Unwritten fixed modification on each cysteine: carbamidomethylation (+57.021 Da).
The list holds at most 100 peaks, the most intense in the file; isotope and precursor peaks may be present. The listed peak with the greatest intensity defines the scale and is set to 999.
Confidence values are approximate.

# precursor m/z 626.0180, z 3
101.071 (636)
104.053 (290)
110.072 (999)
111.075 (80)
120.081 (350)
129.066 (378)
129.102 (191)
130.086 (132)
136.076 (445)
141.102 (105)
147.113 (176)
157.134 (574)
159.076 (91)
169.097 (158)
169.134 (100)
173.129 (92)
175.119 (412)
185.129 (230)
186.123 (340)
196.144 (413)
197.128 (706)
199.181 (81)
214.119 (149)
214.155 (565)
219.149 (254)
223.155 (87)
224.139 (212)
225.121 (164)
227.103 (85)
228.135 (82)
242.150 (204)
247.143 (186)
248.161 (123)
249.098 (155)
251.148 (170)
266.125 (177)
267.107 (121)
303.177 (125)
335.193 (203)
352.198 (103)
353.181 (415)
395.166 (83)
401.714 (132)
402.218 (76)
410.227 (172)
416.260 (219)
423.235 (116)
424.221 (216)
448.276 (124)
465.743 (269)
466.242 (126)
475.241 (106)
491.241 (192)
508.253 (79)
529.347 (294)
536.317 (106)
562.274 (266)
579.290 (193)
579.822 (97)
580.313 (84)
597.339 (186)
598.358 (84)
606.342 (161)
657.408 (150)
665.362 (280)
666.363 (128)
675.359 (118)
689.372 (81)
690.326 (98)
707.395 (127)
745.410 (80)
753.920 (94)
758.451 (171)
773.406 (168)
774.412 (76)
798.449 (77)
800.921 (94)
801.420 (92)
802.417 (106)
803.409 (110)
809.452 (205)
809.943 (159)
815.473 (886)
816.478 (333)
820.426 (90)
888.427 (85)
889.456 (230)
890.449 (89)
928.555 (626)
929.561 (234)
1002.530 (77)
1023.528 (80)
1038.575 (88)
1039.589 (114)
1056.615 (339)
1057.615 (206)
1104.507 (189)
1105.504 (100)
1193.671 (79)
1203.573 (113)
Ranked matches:
1. QIQALEHQLGTQLLQR (confidence 0.99)
Theoretical neutral mass: 1875.0326 Da
Precursor error: -0.3 ppm
Order not fixed by the main ion series: Q1-I2, A4-E6
Ions assigned: 175.119: y1, 303.177: y2, 416.260: y3, 529.347: y4, 657.408: y5, 758.451: y6, 815.473: y7, 928.555: y8, 1056.615: y9, 1193.671: y10, 597.339: y10^2+, 753.920: y13^2+, 242.150: b2, 820.426: b7, 798.449: y7-NH3, 1039.589: y9-NH3, 745.410: y13-NH3^2+, 224.139: b2-H2O, 225.121: b2-NH3, 352.198: b3-H2O, 353.181: b3-NH3, 423.235: b4-H2O, 424.221: b4-NH3, 536.317: b5-H2O, 665.362: b6-H2O, 802.417: b7-H2O, 803.409: b7-NH3, 401.714: b7-H2O^2+, 465.743: b8-H2O^2+, 101.071: a1, 214.155: a2, 157.134: internal AL-CO, 159.076: internal GT, 185.129: internal AL, 249.098: internal EH-H2O, 266.125: internal HQ, 267.107: internal EH, 395.166: internal EHQ, 508.253: internal LEHQ, 110.072: immonium H, 111.075: immonium H isotope, 402.218: b7-H2O^2+ isotope, 466.242: b8-H2O^2+ isotope, 666.363: b6-H2O isotope, 816.478: y7 isotope, 929.561: y8 isotope, 1057.615: y9 isotope

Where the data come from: Enzymatic digestion was performed using trypsin. Tandem mass spectra were obtained on Q Exactive HF by means of HCD fragmentation.